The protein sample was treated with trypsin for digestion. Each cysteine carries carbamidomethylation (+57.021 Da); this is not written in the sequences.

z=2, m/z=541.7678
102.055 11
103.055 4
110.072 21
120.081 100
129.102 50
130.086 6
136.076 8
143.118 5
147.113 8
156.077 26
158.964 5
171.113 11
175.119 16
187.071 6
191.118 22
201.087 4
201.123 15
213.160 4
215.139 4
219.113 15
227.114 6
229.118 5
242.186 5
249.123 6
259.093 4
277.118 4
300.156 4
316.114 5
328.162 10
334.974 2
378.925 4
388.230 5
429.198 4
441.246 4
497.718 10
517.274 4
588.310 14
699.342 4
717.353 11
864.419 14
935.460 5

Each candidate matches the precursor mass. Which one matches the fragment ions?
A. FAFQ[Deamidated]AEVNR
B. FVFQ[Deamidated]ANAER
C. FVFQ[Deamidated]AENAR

(A)

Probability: 0.99
Peaks accounted for: 120.081 is imm F, 191.118 is a2, 175.119 is y1, 219.113 is b2, 201.123 is int EV-28, 588.310 is y5, 864.419 is y7, 102.055 is imm E, 717.353 is y6, 249.123 is int FQ[Deamidated]-28, 388.230 is y3, 935.460 is y8, 229.118 is int EV, 517.274 is y4, 300.156 is int AEV, 699.342 is y6-18, 201.087 is int Q[Deamidated]A, 429.198 is int Q[Deamidated]AEV, 277.118 is int FQ[Deamidated]